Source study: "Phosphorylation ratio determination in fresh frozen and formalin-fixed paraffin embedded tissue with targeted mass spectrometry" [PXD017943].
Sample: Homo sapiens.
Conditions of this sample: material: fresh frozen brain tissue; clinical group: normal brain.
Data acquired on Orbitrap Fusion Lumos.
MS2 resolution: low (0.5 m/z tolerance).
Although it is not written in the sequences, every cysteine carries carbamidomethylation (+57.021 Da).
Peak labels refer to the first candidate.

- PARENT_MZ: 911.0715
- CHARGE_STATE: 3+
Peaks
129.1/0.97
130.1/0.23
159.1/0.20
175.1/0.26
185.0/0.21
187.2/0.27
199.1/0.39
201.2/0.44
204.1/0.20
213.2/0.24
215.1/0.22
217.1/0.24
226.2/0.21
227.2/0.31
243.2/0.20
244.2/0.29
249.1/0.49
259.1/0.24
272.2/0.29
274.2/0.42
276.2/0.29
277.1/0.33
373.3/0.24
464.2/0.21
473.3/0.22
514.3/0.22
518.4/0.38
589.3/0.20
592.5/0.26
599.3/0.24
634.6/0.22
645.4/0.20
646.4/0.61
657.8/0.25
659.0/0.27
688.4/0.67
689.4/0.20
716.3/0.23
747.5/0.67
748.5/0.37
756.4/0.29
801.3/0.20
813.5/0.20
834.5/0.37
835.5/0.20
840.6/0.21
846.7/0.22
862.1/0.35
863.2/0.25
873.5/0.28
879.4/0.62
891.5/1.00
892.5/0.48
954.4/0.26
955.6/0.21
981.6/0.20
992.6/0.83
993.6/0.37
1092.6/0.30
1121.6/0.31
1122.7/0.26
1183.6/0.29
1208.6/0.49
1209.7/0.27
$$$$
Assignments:
- y2 +TR, 276.2
- y4 +LE, 518.4
- y5 +A, 589.3
- y6 +G, 646.4
- y7 +T, 747.5
- y8 +S, 834.5
- y9 +G, 891.5
- y10 +T, 992.6
- y11 +E, 1121.6
- b6, 688.4
- y9-H2O, 873.5
- b2-H2O, 185.0
- b5-H2O, 514.3
- b11-H3PO4, 1183.6
- b11-H3PO4++, 592.5
- y1 or a2, 175.1
- y12 or y22++, 1208.6
- b6 M+1, 689.4
- y7 M+1, 748.5
- y8 M+1, 835.5
- y9 M+1, 892.5
- y10 M+1, 993.6
- y11 M+1, 1122.7
Suggested sequence: SDISERPS[Phospho]VDDIESETGSTGALETR
Estimated confidence: 0.45
Alternative assignments: S[Phospho]DISERPSVDDIESETGSTGALETR - 0.40; SDIS[Phospho]ERPSVDDIESETGSTGALETR - 0.10
Too few site-determining ions to place the modification firmly.
Protein's organism: Homo sapiens